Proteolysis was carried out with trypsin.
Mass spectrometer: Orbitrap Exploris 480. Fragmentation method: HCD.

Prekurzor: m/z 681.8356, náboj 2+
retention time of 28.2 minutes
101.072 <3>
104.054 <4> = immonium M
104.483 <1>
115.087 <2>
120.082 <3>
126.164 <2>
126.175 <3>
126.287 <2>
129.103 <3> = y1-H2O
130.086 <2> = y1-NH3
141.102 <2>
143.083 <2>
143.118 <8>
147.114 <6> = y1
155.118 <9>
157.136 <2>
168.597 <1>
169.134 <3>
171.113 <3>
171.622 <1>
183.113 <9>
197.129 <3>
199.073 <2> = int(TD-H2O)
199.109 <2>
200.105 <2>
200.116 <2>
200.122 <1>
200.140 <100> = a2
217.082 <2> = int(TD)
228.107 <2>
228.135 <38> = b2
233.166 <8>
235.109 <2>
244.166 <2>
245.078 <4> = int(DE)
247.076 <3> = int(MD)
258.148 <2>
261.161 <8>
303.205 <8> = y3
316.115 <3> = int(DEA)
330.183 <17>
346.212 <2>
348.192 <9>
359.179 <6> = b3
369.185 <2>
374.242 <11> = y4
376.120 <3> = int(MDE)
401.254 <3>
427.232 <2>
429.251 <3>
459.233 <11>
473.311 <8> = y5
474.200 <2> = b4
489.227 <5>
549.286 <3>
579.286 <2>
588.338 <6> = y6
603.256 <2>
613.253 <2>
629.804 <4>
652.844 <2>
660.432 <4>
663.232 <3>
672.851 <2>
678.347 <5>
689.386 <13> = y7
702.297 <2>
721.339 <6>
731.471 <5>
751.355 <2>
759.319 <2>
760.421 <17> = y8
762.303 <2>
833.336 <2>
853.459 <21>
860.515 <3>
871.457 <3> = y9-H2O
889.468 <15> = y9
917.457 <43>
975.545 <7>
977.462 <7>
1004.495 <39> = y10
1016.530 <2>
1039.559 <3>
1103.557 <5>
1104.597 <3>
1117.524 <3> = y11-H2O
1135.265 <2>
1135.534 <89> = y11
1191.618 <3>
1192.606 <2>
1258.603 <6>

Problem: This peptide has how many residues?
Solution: Peptide length = 13 residues.

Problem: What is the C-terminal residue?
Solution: That is lysine (K).

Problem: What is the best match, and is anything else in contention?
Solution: NIMDEATDVAGVK
Certainty: 99%
Apparently also in the isolation window: GLSEDEASSLIIK (2+), giving 171.11: b2, 258.15: b3, 660.43: y6, 702.30: b7, 731.47: y7, 860.52: y8, 975.55: y9, 1191.62: y11